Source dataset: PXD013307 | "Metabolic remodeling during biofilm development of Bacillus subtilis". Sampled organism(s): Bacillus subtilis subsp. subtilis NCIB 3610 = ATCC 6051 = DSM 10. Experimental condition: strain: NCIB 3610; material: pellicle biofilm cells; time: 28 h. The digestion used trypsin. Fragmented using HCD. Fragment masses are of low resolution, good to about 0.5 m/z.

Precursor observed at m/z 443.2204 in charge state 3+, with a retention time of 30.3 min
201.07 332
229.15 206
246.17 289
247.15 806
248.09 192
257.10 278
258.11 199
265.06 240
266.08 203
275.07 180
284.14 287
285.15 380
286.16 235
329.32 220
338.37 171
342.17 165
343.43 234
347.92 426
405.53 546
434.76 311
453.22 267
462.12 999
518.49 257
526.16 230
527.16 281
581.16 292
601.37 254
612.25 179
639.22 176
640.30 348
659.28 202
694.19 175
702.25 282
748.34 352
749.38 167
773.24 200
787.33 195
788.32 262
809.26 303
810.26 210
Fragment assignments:
462.12	y_7²⁺
405.53	y_6²⁺
347.92	y_5²⁺
809.26	y_6
581.16	y_4
284.14	y_2
518.49	y_8²⁺
265.06	a_2
275.07	b_2-H2O
694.19	y_5
Top hit: EYILDIC[Carbamidomethyl]HHK [confident]
Error: +0.2 ppm
From protein: Shikimate kinase (aroK, P37944)
Protein positions: 72-81
Residues whose order the peaks leave open: E1-Y2, C7-H8, H9-K10